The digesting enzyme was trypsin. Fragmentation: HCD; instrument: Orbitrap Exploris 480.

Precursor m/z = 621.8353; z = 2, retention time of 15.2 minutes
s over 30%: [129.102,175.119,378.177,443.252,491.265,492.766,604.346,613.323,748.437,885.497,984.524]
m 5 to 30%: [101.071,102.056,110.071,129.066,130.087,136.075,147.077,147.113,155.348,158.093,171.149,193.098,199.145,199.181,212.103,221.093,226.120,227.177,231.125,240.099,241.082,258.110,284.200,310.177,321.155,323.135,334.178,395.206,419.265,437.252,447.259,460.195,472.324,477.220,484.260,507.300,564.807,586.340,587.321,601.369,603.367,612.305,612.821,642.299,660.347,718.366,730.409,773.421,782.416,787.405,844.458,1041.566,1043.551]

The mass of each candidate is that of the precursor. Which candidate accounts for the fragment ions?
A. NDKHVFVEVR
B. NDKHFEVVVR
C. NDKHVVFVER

Choose B, NDKHFEVVVR.

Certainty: 0.99
Fragment annotation: 102.06 imm. E; 110.07 imm. H; 158.09 y(1)-NH3+; 175.12 y(1)+; 443.25 y(7)++; 472.32 y(4)+; 477.22 b(4)-H2O+; 507.30 y(8)++; 564.81 y(9)++; 601.37 y(5)+; 613.32 precursor-NH3++; 642.30 b(5)+; 748.44 y(6)+; 885.50 y(7)+